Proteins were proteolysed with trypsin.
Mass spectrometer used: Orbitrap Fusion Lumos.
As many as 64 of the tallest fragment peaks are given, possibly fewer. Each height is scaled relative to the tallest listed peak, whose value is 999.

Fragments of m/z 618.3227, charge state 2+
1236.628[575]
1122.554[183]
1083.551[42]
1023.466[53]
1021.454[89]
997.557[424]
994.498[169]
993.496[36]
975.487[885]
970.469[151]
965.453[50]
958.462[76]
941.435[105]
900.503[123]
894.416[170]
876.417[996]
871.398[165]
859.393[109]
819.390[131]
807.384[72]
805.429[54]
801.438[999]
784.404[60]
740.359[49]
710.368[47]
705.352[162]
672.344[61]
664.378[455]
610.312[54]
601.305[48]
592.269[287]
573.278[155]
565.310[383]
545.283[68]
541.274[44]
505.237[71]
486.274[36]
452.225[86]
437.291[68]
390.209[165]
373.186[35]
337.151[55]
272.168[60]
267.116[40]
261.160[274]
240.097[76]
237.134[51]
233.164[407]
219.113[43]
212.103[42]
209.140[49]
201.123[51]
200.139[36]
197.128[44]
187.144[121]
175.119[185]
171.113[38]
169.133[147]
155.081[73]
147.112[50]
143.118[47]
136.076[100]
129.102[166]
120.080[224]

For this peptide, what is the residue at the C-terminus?
Arginine [R].

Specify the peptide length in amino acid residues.
It contains 11 residues.

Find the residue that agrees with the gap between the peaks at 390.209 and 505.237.
Observed difference: 115.028. Matching residue: aspartate (D). Residue mass: 115.027.

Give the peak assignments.
| m/z | ion |
|---|---|
| 175.12 | y1 |
| 390.21 | y3 |
| 505.24 | y4 |
| 592.27 | y5 |
| 705.35 | y6 |
| 819.39 | y7 |
| 876.42 | y8 |
| 975.49 | y9 |
| 1122.55 | y10 |
| 261.16 | b2 |
| 373.19 | y3-NH3 |
| 859.39 | y8-NH3 |
| 958.46 | y9-NH3 |
| 233.16 | a2 |
| 201.12 | int(LS) |
| 120.08 | imm. F |

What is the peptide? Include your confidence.
IFVGNLSDNTR (prob. 99%)

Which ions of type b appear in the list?
b2.

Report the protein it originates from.
RNA-binding protein lark (g.20619, A0A1B6GVW2, Cuerna arida), residues 91 to 101.